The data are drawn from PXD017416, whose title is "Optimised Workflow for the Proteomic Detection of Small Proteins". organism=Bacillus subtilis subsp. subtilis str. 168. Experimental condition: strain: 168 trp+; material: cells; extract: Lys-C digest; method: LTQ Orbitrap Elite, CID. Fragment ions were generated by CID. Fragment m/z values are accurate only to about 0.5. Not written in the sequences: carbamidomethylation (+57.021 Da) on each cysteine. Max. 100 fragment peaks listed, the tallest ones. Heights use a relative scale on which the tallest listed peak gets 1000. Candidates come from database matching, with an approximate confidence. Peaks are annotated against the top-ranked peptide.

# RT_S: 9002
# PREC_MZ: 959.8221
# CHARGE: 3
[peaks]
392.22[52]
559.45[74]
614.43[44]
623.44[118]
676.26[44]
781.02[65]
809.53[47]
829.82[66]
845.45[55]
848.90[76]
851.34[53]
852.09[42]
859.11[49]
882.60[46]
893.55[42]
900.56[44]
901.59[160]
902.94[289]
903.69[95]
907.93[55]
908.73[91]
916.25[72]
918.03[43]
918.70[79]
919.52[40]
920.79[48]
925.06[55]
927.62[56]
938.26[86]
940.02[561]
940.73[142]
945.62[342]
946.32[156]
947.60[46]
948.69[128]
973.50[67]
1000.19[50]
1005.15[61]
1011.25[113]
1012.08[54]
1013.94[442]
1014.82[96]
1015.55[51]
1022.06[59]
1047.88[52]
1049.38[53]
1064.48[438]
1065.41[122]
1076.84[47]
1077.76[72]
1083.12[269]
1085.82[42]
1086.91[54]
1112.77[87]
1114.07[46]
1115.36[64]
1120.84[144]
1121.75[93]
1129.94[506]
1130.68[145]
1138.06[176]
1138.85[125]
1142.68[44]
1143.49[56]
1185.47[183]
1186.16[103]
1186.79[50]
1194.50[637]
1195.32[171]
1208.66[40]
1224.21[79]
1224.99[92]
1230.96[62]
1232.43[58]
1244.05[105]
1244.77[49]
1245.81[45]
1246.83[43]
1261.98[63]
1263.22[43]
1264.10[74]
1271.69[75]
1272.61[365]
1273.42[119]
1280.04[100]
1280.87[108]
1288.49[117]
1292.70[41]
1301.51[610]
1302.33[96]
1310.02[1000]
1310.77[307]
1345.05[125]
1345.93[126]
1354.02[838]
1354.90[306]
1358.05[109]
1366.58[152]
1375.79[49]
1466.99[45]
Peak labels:
| m/z | ion |
|---|---|
| 623.44 | y10++ |
| 1022.06 | y17++ |
| 1129.94 | y19++ +SQ |
| 1194.50 | y20++ +E |
| 1244.05 | y21++ +V |
| 1354.02 | y23++ +YG |
| 902.94 | y23+++ |
| 392.22 | b3+ +(carb)-QYG |
| 1208.66 | b20++ |
| 1310.02 | b22++ +SD |
| 1366.58 | b23++ +L |
| 845.45 | y7-NH3+ |
| 948.69 | y16-H2O++ |
| 1120.84 | y19-H2O++ |
| 946.32 | b8-H2O+ |
| 1272.61 | y22++ or b11-H2O+ |
First choice: (carb)-QYGVESQEVLNQVDRLNRMISDLK (prob. 0.70)